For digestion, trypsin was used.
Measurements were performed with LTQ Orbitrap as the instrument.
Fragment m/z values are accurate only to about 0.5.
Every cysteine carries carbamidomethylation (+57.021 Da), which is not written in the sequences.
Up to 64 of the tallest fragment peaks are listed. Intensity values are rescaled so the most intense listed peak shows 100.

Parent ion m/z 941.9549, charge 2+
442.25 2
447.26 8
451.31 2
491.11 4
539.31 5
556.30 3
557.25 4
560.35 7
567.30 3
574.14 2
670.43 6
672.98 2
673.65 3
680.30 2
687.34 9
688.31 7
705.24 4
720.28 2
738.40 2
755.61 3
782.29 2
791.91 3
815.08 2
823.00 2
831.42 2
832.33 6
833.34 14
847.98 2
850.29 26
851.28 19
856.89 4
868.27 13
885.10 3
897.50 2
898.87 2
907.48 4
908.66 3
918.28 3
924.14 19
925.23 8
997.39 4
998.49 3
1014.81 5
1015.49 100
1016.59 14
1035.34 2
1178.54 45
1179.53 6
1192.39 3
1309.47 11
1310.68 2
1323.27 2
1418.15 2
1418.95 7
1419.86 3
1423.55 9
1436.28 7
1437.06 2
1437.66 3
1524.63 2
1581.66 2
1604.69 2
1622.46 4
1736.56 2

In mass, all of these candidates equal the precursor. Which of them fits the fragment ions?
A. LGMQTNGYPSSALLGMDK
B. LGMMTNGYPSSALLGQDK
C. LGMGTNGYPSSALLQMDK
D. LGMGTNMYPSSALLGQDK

LGMGTNMYPSSALLGQDK, option D.

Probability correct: 0.99
Labelled peaks:
- 447.26: y4
- 560.35: y5
- 831.42: y8
- 918.28: y9
- 1015.49: y10
- 1178.54: y11
- 1309.47: y12
- 1423.55: y13
- 856.89: y16^2
- 705.24: b7
- 868.27: b8
- 997.39: y10-18
- 556.30: b6-18
- 557.25: b6-17
- 687.34: b7-18
- 850.29: b8-18
- 1192.39: b12-18
- 1604.69: b16-17
- 1016.59: y10 isotope
- 1179.53: y11 isotope